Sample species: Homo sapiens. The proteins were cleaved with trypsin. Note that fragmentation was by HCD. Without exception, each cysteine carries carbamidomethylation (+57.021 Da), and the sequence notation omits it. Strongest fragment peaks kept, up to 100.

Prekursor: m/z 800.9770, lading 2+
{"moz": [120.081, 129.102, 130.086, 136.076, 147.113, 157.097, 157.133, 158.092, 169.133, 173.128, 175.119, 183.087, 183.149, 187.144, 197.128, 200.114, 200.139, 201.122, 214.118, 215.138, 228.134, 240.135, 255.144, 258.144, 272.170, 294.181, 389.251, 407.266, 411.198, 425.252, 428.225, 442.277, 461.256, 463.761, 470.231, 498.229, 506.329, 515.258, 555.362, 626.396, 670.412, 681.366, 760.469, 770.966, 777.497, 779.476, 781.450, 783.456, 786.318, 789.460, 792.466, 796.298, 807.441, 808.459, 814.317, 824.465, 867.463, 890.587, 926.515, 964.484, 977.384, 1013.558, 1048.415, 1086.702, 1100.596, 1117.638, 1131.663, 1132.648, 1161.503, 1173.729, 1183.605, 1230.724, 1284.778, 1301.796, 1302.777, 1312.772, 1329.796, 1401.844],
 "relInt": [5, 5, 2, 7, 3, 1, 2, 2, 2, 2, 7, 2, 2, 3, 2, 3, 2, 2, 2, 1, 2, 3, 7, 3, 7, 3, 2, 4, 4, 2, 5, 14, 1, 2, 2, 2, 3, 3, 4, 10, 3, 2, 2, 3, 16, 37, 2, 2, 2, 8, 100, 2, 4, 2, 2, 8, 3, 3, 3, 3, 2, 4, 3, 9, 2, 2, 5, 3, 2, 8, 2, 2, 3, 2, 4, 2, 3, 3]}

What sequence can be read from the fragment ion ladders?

A neutral mass of 1599.939 Da follows from the precursor at m/z 800.9770 with charge 2+.

Stepping through the y ions from the C-terminus, beginning from water plus a proton (19.018):
y1 175.119: +156.101 = R
y2 272.170: +97.051 = P
y(n) 777.497: +505.327 = an unassigned stretch
y(n) 890.587: +113.090 = L/I
y(n) 1086.702: +196.115 = a gap, perhaps P + V
y(n) 1173.729: +87.027 = S
y(n) 1302.777: +129.048 = E
y(n) 1401.844: +99.067 = V
Last y -> MH+ (whole peptide): 199.10 = a gap, perhaps A + Q

b ladder from the N-terminus, baseline proton = 1.007:
b(n) 200.114: +199.107 = a gap, perhaps A + Q
b(n) 428.225: +228.111 = a gap, perhaps D + L/I, or E + V, or M + P
b(n) 515.258: +87.033 = S
b(n) 824.465: +309.207 = an unassigned stretch
b(n) 1117.638: +293.173 = a gap, perhaps H + R
b(n) 1230.724: +113.086 = L/I
b(n) 1329.796: +99.072 = V
Going from the last b ion to the whole peptide (MH+ minus water): 253.14 = a gap, perhaps P + R

Sequence with mass gaps: [199.107 Da]VES[196.115 Da]L[293.173 Da]LVPR. Any L could be I.

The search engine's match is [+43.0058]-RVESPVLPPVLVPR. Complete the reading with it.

199.107: [+43.0058]-R, 199.107 by calculation
196.115: PV, 196.121 by calculation
293.173: PPV, 293.174 by calculation
Peptide mass: 1599.946 Da (calculated).

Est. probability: 99%
Fragment annotation:
| m/z | ion |
|---|---|
| 158.092 | y1-NH3+ |
| 169.133 | internal PV-CO |
| 175.119 | y1+ |
| 197.128 | internal PV |
| 200.114 | b1+ |
| 255.144 | y2-NH3+ |
| 272.170 | y2+ |
| 294.181 | internal PPV |
| 389.251 | y7++ |
| 407.266 | internal PVLP |
| 411.198 | b3-NH3+ |
| 428.225 | b3+ |
| 461.256 | b8++ |
| 498.229 | b4-NH3+ |
| 515.258 | b4+ |
| 760.469 | y7-NH3+ |
| 777.497 | y7+ |
| 792.466 | parent-NH3++ |
| 807.441 | b7-NH3+ |
| 824.465 | b7+ |
| 890.587 | y8+ |
| 1086.702 | y10+ |
| 1100.596 | b10-NH3+ |
| 1117.638 | b10+ |
| 1173.729 | y11+ |
| 1230.724 | b11+ |
| 1284.778 | y12-H2O+ |
| 1301.796 | a12+ |
| 1302.777 | y12+ |
| 1312.772 | b12-NH3+ |
| 1329.796 | b12+ |
| 1401.844 | y13+ |